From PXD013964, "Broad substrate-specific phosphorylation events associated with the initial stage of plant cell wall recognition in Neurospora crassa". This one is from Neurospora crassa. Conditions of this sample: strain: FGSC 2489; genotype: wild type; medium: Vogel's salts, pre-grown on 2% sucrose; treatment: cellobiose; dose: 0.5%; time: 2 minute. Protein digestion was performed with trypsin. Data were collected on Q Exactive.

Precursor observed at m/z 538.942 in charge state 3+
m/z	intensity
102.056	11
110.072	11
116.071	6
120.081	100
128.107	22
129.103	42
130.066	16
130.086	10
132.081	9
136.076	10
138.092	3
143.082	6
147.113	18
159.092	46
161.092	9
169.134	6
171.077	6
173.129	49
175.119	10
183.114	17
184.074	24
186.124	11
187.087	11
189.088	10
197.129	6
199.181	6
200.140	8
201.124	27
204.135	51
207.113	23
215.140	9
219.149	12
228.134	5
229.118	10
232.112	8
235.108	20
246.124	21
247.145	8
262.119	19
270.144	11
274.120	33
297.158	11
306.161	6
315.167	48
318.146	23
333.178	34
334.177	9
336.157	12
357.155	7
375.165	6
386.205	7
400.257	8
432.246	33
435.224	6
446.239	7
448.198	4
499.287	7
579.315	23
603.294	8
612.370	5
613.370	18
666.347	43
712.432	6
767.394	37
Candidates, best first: {"VTSWFNITSFVEGK": "confident, 99%"}
PTMs: none; Explained intensity: 80%; Backbone bonds with an ion: 8 of 13; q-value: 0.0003; Protein: SsDNA binding protein (NCU00137, U9W337); Organism: Neurospora crassa; Order not shown by the fragments: V1-T2, S3-I7
Matched peaks: 147.113 is y1, 204.135 is y2, 333.178 is y3, 432.246 is y4, 579.315 is y5, 666.347 is y6, 767.394 is y7, 201.124 is b2, 129.103 is y1-18, 130.086 is y1-17, 186.124 is y2-18, 315.167 is y3-18, 183.114 is b2-18, 270.144 is b3-18, 603.294 is b5-18, 173.129 is a2, 161.092 is int TS-28, 171.077 is int TS-18, 189.088 is int TS, 197.129 is int IT-18, 200.140 is int NI-28, 207.113 is int SF-28, 215.140 is int IT, 219.149 is int FV-28, 228.134 is int NI, 229.118 is int VE, 235.108 is int SF, 246.124 is int SW-28, 247.145 is int FV, 262.119 is int FN, 274.120 is int SW, 318.146 is int TSF-18, 334.177 is int SFV, 336.157 is int TSF, 357.155 is int TSW-18, 375.165 is int TSW, 435.224 is int TSFV, 448.198 is int WFN, 102.056 is E immonium, 120.081 is F immonium, 159.092 is W immonium